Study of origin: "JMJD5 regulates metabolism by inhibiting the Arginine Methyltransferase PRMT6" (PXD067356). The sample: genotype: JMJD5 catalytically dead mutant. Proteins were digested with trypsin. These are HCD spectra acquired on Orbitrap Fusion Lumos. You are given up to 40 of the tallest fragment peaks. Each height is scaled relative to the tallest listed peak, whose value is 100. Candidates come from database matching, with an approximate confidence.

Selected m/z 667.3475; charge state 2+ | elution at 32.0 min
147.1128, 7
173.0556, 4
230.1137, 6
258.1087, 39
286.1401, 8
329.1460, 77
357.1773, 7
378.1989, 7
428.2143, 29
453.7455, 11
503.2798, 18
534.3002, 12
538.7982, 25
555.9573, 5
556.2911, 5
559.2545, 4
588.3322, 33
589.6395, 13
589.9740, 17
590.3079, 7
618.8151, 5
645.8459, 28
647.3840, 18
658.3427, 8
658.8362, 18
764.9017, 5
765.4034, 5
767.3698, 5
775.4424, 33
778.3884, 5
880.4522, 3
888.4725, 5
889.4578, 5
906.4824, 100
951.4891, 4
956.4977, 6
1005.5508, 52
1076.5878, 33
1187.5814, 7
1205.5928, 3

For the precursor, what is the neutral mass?
The m/z less the proton mass (1.00728), all multiplied by 2, is 1332.680 Da.

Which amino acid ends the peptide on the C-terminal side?
K, that is, lysine.

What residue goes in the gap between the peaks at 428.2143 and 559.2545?
They sit 131.0402 apart, and that matches methionine (M) (residue mass 131.0405).

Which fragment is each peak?
147.1128 (y1 +K); 378.1989 (y4 +SGS); 534.3002 (y5 +R); 647.3840 (y6 +L); 775.4424 (y7 +Q); 906.4824 (y8 +M); 453.7455 (y8^2); 1005.5508 (y9 +V); 503.2798 (y9^2); 1076.5878 (y10 +A); 538.7982 (y10^2); 588.3322 (y11^2 +V); 258.1087 (b2 +(+43.01)-DV); 329.1460 (b3 +A); 428.2143 (b4 +V); 559.2545 (b5 +M); 956.4977 (b8 +QLR); 1187.5814 (b11 +SGS); 888.4725 (y8-H2O); 889.4578 (y8-NH3); 230.1137 (a2); 658.3427 (p-H2O^2); 658.8362 (p-NH3^2)

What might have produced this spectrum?
(+43.01)-DVAVMQLRSGSK, probable

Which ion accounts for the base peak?
m/z 906.4824 corresponds to y8, i.e. the last 8 residues (MQLRSGSK), charge 1+.

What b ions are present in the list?
b2, b3, b4, b5, b8 and b11.

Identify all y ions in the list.
y1, y4, y5, y6, y7, y8, y9, y10 and y11.